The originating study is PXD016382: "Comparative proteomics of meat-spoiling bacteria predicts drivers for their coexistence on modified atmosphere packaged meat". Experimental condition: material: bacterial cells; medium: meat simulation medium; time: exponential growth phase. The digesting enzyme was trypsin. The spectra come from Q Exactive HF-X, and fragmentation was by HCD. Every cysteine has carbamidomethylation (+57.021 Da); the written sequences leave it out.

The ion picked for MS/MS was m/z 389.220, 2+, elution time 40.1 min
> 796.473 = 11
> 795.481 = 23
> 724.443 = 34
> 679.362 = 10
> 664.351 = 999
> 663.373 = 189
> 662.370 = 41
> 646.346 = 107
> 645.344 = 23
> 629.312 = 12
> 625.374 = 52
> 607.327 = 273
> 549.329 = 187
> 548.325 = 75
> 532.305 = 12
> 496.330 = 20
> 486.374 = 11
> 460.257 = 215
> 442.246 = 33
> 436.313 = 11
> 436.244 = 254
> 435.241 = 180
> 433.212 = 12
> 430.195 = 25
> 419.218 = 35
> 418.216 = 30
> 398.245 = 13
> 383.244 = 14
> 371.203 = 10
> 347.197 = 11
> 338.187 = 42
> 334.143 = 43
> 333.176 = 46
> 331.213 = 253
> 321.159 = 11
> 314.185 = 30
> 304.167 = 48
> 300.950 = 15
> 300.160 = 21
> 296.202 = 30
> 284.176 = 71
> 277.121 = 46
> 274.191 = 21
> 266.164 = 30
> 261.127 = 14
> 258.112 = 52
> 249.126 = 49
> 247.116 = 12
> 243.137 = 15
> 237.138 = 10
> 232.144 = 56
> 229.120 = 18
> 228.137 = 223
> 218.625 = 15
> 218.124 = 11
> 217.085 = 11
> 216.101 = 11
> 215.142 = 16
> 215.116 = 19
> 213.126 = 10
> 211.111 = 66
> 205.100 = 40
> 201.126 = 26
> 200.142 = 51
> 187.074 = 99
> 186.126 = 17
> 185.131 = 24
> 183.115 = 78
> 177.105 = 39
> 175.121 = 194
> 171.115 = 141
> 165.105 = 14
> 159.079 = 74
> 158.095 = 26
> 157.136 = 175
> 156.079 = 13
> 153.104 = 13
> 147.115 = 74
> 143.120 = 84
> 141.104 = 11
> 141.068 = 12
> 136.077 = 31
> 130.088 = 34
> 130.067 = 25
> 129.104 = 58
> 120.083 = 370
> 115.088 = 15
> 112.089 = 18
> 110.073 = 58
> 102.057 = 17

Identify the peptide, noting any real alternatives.
IGFEVGR
Conf.: firm

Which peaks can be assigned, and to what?
imm(E) at 102.06, imm(R-NH3) at 112.09, imm(F) at 120.08, a2 at 143.12, b2-H2O at 153.10, y1-NH3 at 158.10, b2 at 171.12, y1 at 175.12, int GF-CO at 177.11, int EV-CO at 201.13, int GF at 205.10, int EV-H2O at 211.11, y2-NH3 at 215.12, int EV at 229.12, y2 at 232.14, int FE-CO at 249.13, int FE at 277.12, y5++ at 304.17, y3-NH3 at 314.19, y3 at 331.21, int GFE at 334.14, int GFEV at 433.21, y4-H2O at 442.25, y4 at 460.26, y5 at 607.33, y6 at 664.35

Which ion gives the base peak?
The ion y6 accounts for m/z 664.351: the last 6 residues (GFEVGR), charge 1+.

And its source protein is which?
Phosphoglycerate dehydrogenase (MX635_01405, A0AAW8R9P7, Carnobacterium divergens), residues 148 to 154 (shared; other genes: 1).